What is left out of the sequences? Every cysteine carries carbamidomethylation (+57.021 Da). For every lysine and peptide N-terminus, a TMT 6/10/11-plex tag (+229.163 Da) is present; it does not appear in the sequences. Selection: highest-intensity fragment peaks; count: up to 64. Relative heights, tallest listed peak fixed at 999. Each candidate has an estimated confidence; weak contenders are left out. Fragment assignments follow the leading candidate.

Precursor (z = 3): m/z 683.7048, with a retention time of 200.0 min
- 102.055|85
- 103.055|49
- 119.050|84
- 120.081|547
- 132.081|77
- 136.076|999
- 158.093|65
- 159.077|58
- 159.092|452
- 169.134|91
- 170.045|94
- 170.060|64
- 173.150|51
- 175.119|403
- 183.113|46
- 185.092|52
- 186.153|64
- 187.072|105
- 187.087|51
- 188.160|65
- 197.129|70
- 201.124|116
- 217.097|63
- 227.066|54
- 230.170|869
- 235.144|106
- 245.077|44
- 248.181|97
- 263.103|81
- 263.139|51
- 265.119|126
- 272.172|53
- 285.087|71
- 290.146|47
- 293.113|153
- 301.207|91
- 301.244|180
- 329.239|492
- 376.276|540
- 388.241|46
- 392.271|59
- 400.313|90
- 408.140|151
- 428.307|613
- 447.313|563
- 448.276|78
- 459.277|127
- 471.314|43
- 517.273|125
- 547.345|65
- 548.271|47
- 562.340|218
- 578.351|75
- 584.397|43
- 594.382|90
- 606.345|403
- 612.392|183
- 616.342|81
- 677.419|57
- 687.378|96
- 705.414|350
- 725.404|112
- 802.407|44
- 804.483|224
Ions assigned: 376.276 (y1), 447.313 (y2), 562.340 (y3), 725.404 (y4), 388.241 (b2), 459.277 (b3), 606.345 (b4), 705.414 (b5), 804.483 (b6), 578.351 (a4), 677.419 (a5), 408.140 (int YED), 102.055 (E immonium), 120.081 (F immonium), 136.076 (Y immonium), 230.170 (intact tag)
Proposed peptide: GTAFVVYEDIYDAK
Probability correct: 0.99
Other candidates: nothing close
Modifications: only the fixed ones | Elemental formula: C90[13C]8H147N17[15N]2O28 | Monoisotopic mass: 2048.0872 Da | Mass error: +2.6 ppm | Bond coverage: 9 of 13 | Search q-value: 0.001 | Precursor neutral mass: 2048.093 Da

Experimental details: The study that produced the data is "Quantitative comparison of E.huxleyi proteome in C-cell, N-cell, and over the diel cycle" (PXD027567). The sample was taken from Emiliania huxleyi. Protease used: trypsin. Instrument: Q Exactive HF, HCD.